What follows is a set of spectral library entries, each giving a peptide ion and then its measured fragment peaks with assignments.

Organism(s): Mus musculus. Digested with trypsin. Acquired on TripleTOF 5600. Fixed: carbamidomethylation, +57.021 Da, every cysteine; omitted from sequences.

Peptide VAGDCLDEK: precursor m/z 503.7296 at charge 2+
(143.120;13) (a(2))
(171.113;6) (b(2))
(228.126;2)
(240.133;3)
(255.136;2)
(258.147;7) (y(2)-18)
(270.081;2)
(272.129;2)
(276.133;7)
(327.171;2)
(333.094;4)
(343.161;3) (b(4))
(356.111;3)
(391.171;3)
(412.194;2)
(418.669;2) (y(7)(2+))
(427.191;2)
(454.206;4)
(456.234;3)
(487.279;3)
(518.184;2)
(548.302;2)
(615.420;2)
(632.208;3)
(662.261;2)
(664.301;12) (y(5))
(690.284;3)
(723.324;2)
(731.303;2) (b(7))
(734.319;2)
(779.319;6) (y(6))
(818.305;2)
(836.343;100) (y(7))
(860.335;2) (b(8))
(907.375;60) (y(8))
(917.339;2)
(988.417;3)
(1003.394;5)
(1006.472;71)
(1008.488;2)
P(correct): 99%

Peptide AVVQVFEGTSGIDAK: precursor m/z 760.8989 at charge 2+
(171.104;7)
(228.135;23) (int. VQ)
(270.187;9)
(287.210;6)
(289.133;6)
(327.199;7)
(333.176;10) (y(3))
(398.232;14)
(452.292;6)
(456.259;6)
(457.266;7)
(480.296;6)
(497.312;20) (b(5))
(503.283;12) (y(5))
(545.310;7)
(572.309;5) (y(6)-18)
(590.318;11) (y(6))
(617.318;8) (y(12)-18(2+))
(644.354;12)
(674.327;6) (y(7)-17)
(675.847;13) (y(13)(2+))
(691.366;12) (y(7))
(748.377;36) (y(8))
(773.396;7)
(830.388;7)
(859.423;9) (y(9)-18)
(877.431;28) (y(9))
(884.462;13)
(1000.500;10) (b(10)-18)
(1018.525;6) (b(10))
(1024.476;100) (y(10))
(1100.538;29)
(1123.561;55) (y(11))
(1124.548;7)
(1188.633;8) (b(12))
(1234.623;7)
(1251.633;21) (y(12))
(1350.677;11) (y(13))
(1502.733;5)
(1520.830;35)
P(correct): 99%